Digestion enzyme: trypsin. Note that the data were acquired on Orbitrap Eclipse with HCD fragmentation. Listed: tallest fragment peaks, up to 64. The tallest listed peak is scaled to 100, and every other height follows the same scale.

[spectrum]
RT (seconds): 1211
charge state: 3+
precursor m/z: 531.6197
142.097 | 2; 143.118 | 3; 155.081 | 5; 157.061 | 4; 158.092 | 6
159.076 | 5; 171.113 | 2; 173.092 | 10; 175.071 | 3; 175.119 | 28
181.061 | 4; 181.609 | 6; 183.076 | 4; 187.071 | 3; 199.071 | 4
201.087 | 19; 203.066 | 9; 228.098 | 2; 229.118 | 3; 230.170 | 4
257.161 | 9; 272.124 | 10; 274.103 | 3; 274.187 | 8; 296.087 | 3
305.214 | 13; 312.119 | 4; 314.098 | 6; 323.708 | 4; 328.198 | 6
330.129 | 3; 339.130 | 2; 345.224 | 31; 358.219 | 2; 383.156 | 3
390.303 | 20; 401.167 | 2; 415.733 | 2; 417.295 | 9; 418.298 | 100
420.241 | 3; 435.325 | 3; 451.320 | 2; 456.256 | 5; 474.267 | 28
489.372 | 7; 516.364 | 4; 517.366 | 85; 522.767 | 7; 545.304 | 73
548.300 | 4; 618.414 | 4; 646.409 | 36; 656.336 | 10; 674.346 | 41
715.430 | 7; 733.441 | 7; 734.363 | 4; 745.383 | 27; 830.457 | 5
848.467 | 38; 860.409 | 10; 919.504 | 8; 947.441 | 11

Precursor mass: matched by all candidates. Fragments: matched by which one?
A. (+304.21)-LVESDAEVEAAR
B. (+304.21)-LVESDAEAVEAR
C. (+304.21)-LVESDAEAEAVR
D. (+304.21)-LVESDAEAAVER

Choice C, (+304.21)-LVESDAEAEAVR.

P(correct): 99%
Fragment assignments: 143.118 AV-CO internal | 158.092 y1-NH3 | 159.076 DA-CO internal | 171.113 AV internal | 173.092 AE-CO internal | 175.071 SD-CO internal | 175.119 y1 | 183.076 AE-H2O internal | 187.071 DA internal | 201.087 AE internal | 203.066 SD internal | 229.118 VE internal | 257.161 y2-NH3 | 272.124 AEA internal | 274.103 SDA internal | 274.187 y2 | 305.214 whole tag | 312.119 EAE-H2O internal | 328.198 y3-NH3 | 330.129 EAE internal | 345.224 y3 | 390.303 a1 | 401.167 AEAE internal | 418.298 b1 | 456.256 y4-H2O | 474.267 y4 | 489.372 a2 | 517.366 b2 | 545.304 y5 | 618.414 a3 | 646.409 b3 | 656.336 y6-H2O | 674.346 y6 | 715.430 b4-H2O | 733.441 b4 | 745.383 y7 | 830.457 b5-H2O | 848.467 b5 | 860.409 y8 | 919.504 b6 | 947.441 y9